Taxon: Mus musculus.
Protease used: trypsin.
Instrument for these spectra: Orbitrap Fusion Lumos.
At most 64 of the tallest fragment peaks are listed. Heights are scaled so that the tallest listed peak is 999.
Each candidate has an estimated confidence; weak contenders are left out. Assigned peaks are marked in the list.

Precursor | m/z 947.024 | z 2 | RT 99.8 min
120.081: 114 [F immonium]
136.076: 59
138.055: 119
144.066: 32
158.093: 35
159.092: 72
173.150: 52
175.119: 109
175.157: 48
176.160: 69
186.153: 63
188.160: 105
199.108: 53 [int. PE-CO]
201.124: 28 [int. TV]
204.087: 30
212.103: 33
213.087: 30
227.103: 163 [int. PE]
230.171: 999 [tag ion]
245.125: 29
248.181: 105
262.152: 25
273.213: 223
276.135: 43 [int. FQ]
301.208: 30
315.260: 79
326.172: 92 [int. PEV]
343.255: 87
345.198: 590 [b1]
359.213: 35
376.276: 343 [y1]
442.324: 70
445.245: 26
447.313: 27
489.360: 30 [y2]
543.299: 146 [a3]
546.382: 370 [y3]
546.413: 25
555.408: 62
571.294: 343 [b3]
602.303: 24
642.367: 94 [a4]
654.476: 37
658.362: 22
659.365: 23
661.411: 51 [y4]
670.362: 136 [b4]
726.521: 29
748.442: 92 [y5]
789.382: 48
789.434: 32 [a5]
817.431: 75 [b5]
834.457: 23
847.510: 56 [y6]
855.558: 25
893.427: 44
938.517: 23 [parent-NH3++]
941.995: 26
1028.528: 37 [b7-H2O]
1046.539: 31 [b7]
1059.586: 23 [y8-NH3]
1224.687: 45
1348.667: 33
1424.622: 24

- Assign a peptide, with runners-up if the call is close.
  [+229.1629]-DPEVFQTVSDGLK[+229.1629] (secure, 99%)

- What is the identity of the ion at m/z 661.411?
  The ion observed at m/z 661.411 is y4. It represents the last 4 residues (DGLK), charge 1+.